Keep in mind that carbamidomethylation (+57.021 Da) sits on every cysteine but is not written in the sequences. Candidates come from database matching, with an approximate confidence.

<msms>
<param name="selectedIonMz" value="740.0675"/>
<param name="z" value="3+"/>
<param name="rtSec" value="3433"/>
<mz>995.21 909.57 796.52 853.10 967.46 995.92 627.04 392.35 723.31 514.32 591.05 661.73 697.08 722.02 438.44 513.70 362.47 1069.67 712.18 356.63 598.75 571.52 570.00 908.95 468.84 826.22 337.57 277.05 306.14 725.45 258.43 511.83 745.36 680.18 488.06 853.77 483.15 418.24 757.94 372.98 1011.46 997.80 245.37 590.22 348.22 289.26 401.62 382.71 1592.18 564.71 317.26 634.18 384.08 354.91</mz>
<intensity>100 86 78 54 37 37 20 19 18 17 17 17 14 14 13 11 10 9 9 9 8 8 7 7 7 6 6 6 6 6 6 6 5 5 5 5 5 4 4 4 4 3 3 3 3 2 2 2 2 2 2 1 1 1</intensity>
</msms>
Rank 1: DLGDLIPVYVEVLDRLNKM[Oxidation] - 90%
Mods: oxidation on M19
Molecular formula: C99H164N24O31S
Monoisotopic mass: 2217.1715 Da
Mass error: +4.1 ppm
Matched intensity: 55%
Bonds covered: 5 of 18
Precursor neutral mass: 2217.181 Da
Residues whose order the peaks leave open: D1-L2, P7-M19
Labelled peaks: 277.05 is y2-17, 514.32 is b5, 598.75 is b11-18^2, 627.04 is b6, 796.52 is y13^2, 853.10 is y14^2, 909.57 is y15^2, 967.46 is y16^2, 995.21 is y17^2

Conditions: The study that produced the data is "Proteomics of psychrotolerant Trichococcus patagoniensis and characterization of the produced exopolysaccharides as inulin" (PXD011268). The sample derives from Trichococcus patagoniensis. The study examines cold adaptation in the psychrotolerant bacterium Trichococcus patagoniensis, which grows best at 30 °C but can grow below 0 °C and produces exopolysaccharide in the cold. Proteomes of cells grown at 0 °C and 30 °C were compared in quadruplicate cultures. Each sample was split into 4 gel slices, and the exopolysaccharide was characterised. The sample: strain: DSM 18806T; material: cells; treatment: growth at 30 °C; extract: French press lysate, in-gel tryptic digest; fraction: gel slice c. The digest was prepared with trypsin. The measurements used LTQ Orbitrap as the mass spectrometer and CID for fragmentation. Fragment tolerance: 0.5 m/z.